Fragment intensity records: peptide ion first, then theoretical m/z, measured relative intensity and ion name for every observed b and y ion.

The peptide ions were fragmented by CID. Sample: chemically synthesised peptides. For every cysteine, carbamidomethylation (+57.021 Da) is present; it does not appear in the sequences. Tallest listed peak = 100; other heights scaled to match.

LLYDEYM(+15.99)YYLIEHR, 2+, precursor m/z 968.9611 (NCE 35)
mz 312.178, I 35.3, label y2
mz 441.220, I 73.5, label y3
mz 505.266, I 8.8, label b4
mz 554.305, I 55.9, label y4
mz 634.308, I 8.8, label b5
mz 652.311, I 5.9, label y9^2+
mz 667.389, I 73.5, label y5
mz 716.832, I 23.5, label y10^2+
mz 774.345, I 14.7, label y11^2+
mz 797.372, I 11.8, label b6
mz 830.452, I 67.6, label y6
mz 855.877, I 100.0, label y12^2+
mz 881.905, I 8.8, label b13^2+
mz 912.419, I 17.7, label y13^2+
mz 944.407, I 8.8, label b7
mz 993.515, I 61.8, label y7
mz 1107.470, I 17.7, label b8
mz 1140.551, I 44.1, label y8
mz 1270.534, I 26.5, label b9
mz 1303.614, I 44.1, label y9
mz 1383.618, I 26.5, label b10
mz 1432.657, I 23.5, label y10
mz 1496.702, I 17.7, label b11
mz 1547.683, I 14.7, label y11
mz 1625.744, I 5.9, label b12
mz 1710.747, I 5.9, label y12
mz 1762.803, I 5.9, label b13

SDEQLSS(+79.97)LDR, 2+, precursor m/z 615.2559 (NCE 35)
mz 175.119, I 3.0, label y1
mz 203.066, I 8.0, label b2
mz 290.146, I 30.0, label y2
mz 332.109, I 21.0, label b3
mz 385.676, I 3.0, label y6^2+
mz 403.230, I 19.0, label y3
mz 449.705, I 2.0, label y7^2+
mz 460.167, I 30.0, label b4
mz 514.226, I 30.0, label y8^2+
mz 570.228, I 56.0, label y4
mz 571.740, I 10.0, label y9^2+
mz 573.251, I 99.0, label b5
mz 657.260, I 100.0, label y5
mz 660.284, I 22.0, label b6
mz 770.344, I 63.0, label y6
mz 827.282, I 5.0, label b7
mz 898.403, I 6.0, label y7
mz 940.366, I 4.0, label b8
mz 1027.446, I 5.0, label y8
mz 1055.393, I 15.0, label b9

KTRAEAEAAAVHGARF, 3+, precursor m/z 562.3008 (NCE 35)
mz 166.086, I 1.0, label y1
mz 197.116, I 1.0, label y3^2+
mz 294.156, I 42.0, label y5^2+
mz 322.187, I 2.0, label y2
mz 329.188, I 2.0, label b6^2+
mz 343.690, I 9.0, label y6^2+
mz 379.209, I 8.0, label y7^2+
mz 386.251, I 3.0, label b3
mz 393.224, I 5.0, label y3
mz 393.709, I 7.0, label b7^2+
mz 414.727, I 6.0, label y8^2+
mz 429.227, I 22.0, label b8^2+
mz 450.246, I 89.0, label y4
mz 457.288, I 1.0, label b4
mz 464.746, I 51.0, label b9^2+
mz 500.265, I 68.0, label b10^2+
mz 514.767, I 11.0, label y10^2+
mz 550.286, I 31.0, label y11^2+
mz 586.331, I 6.0, label b5
mz 587.305, I 100.0, label y5
mz 618.328, I 26.0, label b12^2+
mz 646.839, I 8.0, label b13^2+
mz 650.326, I 4.0, label y13^2+
mz 657.368, I 8.0, label b6
mz 682.357, I 5.0, label b14^2+
mz 686.373, I 30.0, label y6
mz 728.376, I 6.0, label y14^2+
mz 757.410, I 23.0, label y7
mz 760.408, I 8.0, label b15^2+
mz 778.900, I 6.0, label y15^2+
mz 786.410, I 14.0, label b7
mz 828.448, I 8.0, label y8
mz 857.448, I 10.0, label b8
mz 899.485, I 3.0, label y9
mz 928.485, I 10.0, label b9
mz 999.522, I 16.0, label b10
mz 1098.590, I 18.0, label b11
mz 1099.564, I 10.0, label y11

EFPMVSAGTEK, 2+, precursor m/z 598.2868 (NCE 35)
mz 276.155, I 1.0, label y2
mz 277.118, I 6.0, label b2
mz 377.203, I 2.0, label y3
mz 411.705, I 4.0, label y8^2+
mz 434.225, I 13.0, label y4
mz 460.231, I 100.0, label y9^2+
mz 505.212, I 10.0, label b4
mz 533.766, I 3.0, label y10^2+
mz 592.294, I 46.0, label y6
mz 691.312, I 11.0, label b6
mz 819.371, I 1.0, label b8
mz 822.403, I 3.0, label y8
mz 919.455, I 31.0, label y9
mz 920.418, I 12.0, label b9
mz 1049.461, I 2.0, label b10

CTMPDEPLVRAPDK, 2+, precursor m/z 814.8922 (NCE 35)
mz 262.086, I 12.0, label b2
mz 359.193, I 12.0, label y3
mz 393.126, I 20.0, label b3
mz 430.230, I 12.0, label y4
mz 512.793, I 16.0, label y9^2+
mz 570.306, I 16.0, label y10^2+
mz 586.331, I 40.0, label y5
mz 600.281, I 8.0, label b10^2+
mz 605.206, I 16.0, label b5
mz 618.833, I 76.0, label y11^2+
mz 635.800, I 8.0, label b11^2+
mz 684.326, I 56.0, label b12^2+
mz 685.399, I 40.0, label y6
mz 734.248, I 16.0, label b6
mz 734.877, I 12.0, label y13^2+
mz 741.839, I 20.0, label b13^2+
mz 798.483, I 60.0, label y7
mz 895.536, I 84.0, label y8
mz 1024.579, I 60.0, label y9
mz 1043.454, I 8.0, label b9
mz 1139.605, I 12.0, label y10
mz 1199.555, I 8.0, label b10
mz 1236.658, I 100.0, label y11
mz 1270.592, I 20.0, label b11
mz 1367.645, I 8.0, label b12
mz 1482.672, I 12.0, label b13

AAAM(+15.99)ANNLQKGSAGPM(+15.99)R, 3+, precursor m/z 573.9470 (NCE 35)
mz 175.119, I 2.9, label y1
mz 214.119, I 8.8, label b3
mz 238.618, I 1.5, label y4^2+
mz 274.136, I 2.9, label y5^2+
mz 317.652, I 2.9, label y6^2+
mz 346.163, I 2.9, label y7^2+
mz 361.154, I 14.7, label b4
mz 410.211, I 2.9, label y8^2+
mz 419.207, I 27.9, label y3
mz 432.191, I 13.2, label b5
mz 476.229, I 82.3, label y4
mz 515.261, I 51.5, label b10^2+
mz 530.782, I 14.7, label y10^2+
mz 543.772, I 20.6, label b11^2+
mz 546.234, I 29.4, label b6
mz 547.266, I 64.7, label y5
mz 587.803, I 26.5, label y11^2+
mz 622.806, I 17.6, label b13^2+
mz 634.298, I 36.8, label y6
mz 644.825, I 29.4, label y12^2+
mz 651.317, I 16.2, label b14^2+
mz 660.277, I 8.8, label b7
mz 680.344, I 73.5, label y13^2+
mz 691.319, I 61.7, label y7
mz 699.843, I 7.3, label b15^2+
mz 753.861, I 35.3, label y14^2+
mz 773.361, I 2.9, label b8
mz 789.380, I 100.0, label y15^2+
mz 819.414, I 1.5, label y8
mz 824.898, I 4.4, label y16^2+
mz 1029.515, I 1.5, label b10

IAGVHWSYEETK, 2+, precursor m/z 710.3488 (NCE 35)
mz 242.150, I 7.0, label b3
mz 248.160, I 16.0, label y2
mz 341.218, I 4.0, label b4
mz 377.203, I 5.0, label y3
mz 478.277, I 26.0, label b5
mz 506.246, I 6.0, label y4
mz 522.251, I 1.0, label b9^2+
mz 540.243, I 57.0, label y8^2+
mz 586.772, I 2.0, label b10^2+
mz 589.777, I 6.0, label y9^2+
mz 618.288, I 72.0, label y10^2+
mz 637.296, I 3.0, label b11^2+
mz 653.807, I 50.0, label y11^2+
mz 664.357, I 27.0, label b6
mz 669.309, I 11.0, label y5
mz 751.389, I 10.0, label b7
mz 756.341, I 54.0, label y6
mz 914.452, I 6.0, label b8
mz 942.420, I 100.0, label y7
mz 1043.495, I 18.0, label b9
mz 1079.479, I 97.0, label y8
mz 1172.537, I 55.0, label b10
mz 1178.548, I 2.0, label y9
mz 1235.569, I 12.0, label y10
mz 1273.585, I 10.0, label b11
mz 1306.606, I 2.0, label y11

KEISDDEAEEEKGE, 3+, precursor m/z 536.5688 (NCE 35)
mz 205.082, I 8.0, label y2
mz 258.145, I 2.0, label b2
mz 287.148, I 10.0, label b5^2+
mz 296.135, I 10.0, label y5^2+
mz 333.177, I 21.0, label y3
mz 344.661, I 1.0, label b6^2+
mz 360.656, I 25.0, label y6^2+
mz 371.229, I 14.0, label b3
mz 396.175, I 43.0, label y7^2+
mz 409.182, I 17.0, label b7^2+
mz 444.701, I 46.0, label b8^2+
mz 458.261, I 4.0, label b4
mz 460.696, I 3.0, label y8^2+
mz 462.219, I 59.0, label y4
mz 509.222, I 87.0, label b9^2+
mz 518.209, I 9.0, label y9^2+
mz 573.288, I 59.0, label b5
mz 591.262, I 100.0, label y5
mz 619.239, I 9.0, label y11^2+
mz 638.265, I 24.0, label b11^2+
mz 675.781, I 4.0, label y12^2+
mz 688.315, I 10.0, label b6
mz 702.312, I 60.0, label b12^2+
mz 720.305, I 63.0, label y6
mz 730.823, I 21.0, label b13^2+
mz 740.302, I 2.0, label y13^2+
mz 791.342, I 11.0, label y7
mz 817.357, I 56.0, label b7
mz 888.395, I 38.0, label b8
mz 1017.437, I 11.0, label b9
mz 1275.522, I 3.0, label b11

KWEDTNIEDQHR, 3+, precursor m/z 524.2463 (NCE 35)
mz 175.119, I 4.0, label y1
mz 220.622, I 1.0, label y3^2+
mz 278.135, I 4.0, label y4^2+
mz 312.178, I 5.0, label y2
mz 315.182, I 2.0, label b2
mz 342.657, I 4.0, label y5^2+
mz 387.674, I 1.0, label b6^2+
mz 399.199, I 84.0, label y6^2+
mz 440.236, I 9.0, label y3
mz 444.224, I 6.0, label b3
mz 456.220, I 2.0, label y7^2+
mz 506.744, I 27.0, label y8^2+
mz 508.738, I 5.0, label b8^2+
mz 555.263, I 25.0, label y4
mz 559.251, I 7.0, label b4
mz 564.257, I 7.0, label y9^2+
mz 628.779, I 20.0, label y10^2+
mz 630.281, I 2.0, label b10^2+
mz 660.299, I 4.0, label b5
mz 684.306, I 41.0, label y5
mz 698.810, I 3.0, label b11^2+
mz 721.818, I 100.0, label y11^2+
mz 774.342, I 22.0, label b6
mz 797.390, I 8.0, label y6
mz 887.426, I 7.0, label b7
mz 911.433, I 1.0, label y7
mz 1012.481, I 1.0, label y8
mz 1016.468, I 2.0, label b8
mz 1131.495, I 2.0, label b9

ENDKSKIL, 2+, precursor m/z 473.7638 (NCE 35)
mz 230.660, I 1.0, label y4^2+
mz 244.093, I 3.0, label b2
mz 245.186, I 6.0, label y2
mz 294.708, I 3.0, label y5^2+
mz 351.674, I 3.0, label b6^2+
mz 352.221, I 2.0, label y6^2+
mz 359.120, I 3.0, label b3
mz 373.281, I 15.0, label y3
mz 408.217, I 100.0, label b7^2+
mz 409.243, I 30.0, label y7^2+
mz 460.313, I 5.0, label y4
mz 487.215, I 1.0, label b4
mz 574.247, I 2.0, label b5
mz 588.408, I 7.0, label y5
mz 702.342, I 8.0, label b6
mz 703.435, I 10.0, label y6
mz 815.426, I 6.0, label b7
mz 817.478, I 15.0, label y7

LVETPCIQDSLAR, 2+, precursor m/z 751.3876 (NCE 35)
mz 213.160, I 2.0, label b2
mz 246.156, I 2.0, label y2
mz 342.202, I 4.0, label b3
mz 359.240, I 2.0, label y3
mz 443.250, I 16.0, label b4
mz 446.272, I 6.0, label y4
mz 481.740, I 2.0, label y8^2+
mz 530.266, I 51.0, label y9^2+
mz 561.299, I 8.0, label y5
mz 580.790, I 23.0, label y10^2+
mz 645.311, I 16.0, label y11^2+
mz 689.358, I 14.0, label y6
mz 694.846, I 3.0, label y12^2+
mz 700.333, I 2.0, label b6
mz 802.442, I 5.0, label y7
mz 813.417, I 4.0, label b7
mz 941.476, I 3.0, label b8
mz 962.472, I 5.0, label y8
mz 1056.503, I 3.0, label b9
mz 1059.525, I 100.0, label y9
mz 1160.573, I 22.0, label y10
mz 1256.619, I 2.0, label b11
mz 1289.615, I 12.0, label y11
mz 1327.656, I 2.0, label b12

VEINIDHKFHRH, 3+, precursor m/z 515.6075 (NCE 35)
mz 156.077, I 4.7, label y1
mz 229.118, I 27.1, label b2
mz 298.656, I 1.2, label y4^2+
mz 312.178, I 1.2, label y2
mz 342.202, I 2.4, label b3
mz 362.704, I 3.5, label y5^2+
mz 431.233, I 30.6, label y6^2+
mz 449.237, I 4.7, label y3
mz 456.245, I 4.7, label b4
mz 475.259, I 1.2, label b8^2+
mz 488.747, I 11.8, label y7^2+
mz 545.289, I 10.6, label y8^2+
mz 569.329, I 2.4, label b5
mz 596.305, I 3.5, label y4
mz 602.310, I 49.4, label y9^2+
mz 658.852, I 100.0, label y10^2+
mz 684.356, I 3.5, label b6
mz 695.373, I 8.2, label b11^2+
mz 723.373, I 38.8, label y11^2+
mz 724.400, I 8.2, label y5
mz 861.459, I 2.4, label y6

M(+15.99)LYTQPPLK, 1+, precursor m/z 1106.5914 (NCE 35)
mz 357.250, I 3.0, label y3
mz 424.190, I 3.0, label b3
mz 454.302, I 100.0, label y4
mz 582.361, I 4.0, label y5
mz 653.296, I 3.0, label b5
mz 683.409, I 8.0, label y6
mz 750.349, I 2.0, label b6
mz 846.472, I 9.0, label y7
mz 959.556, I 1.0, label y8
mz 960.486, I 6.0, label b8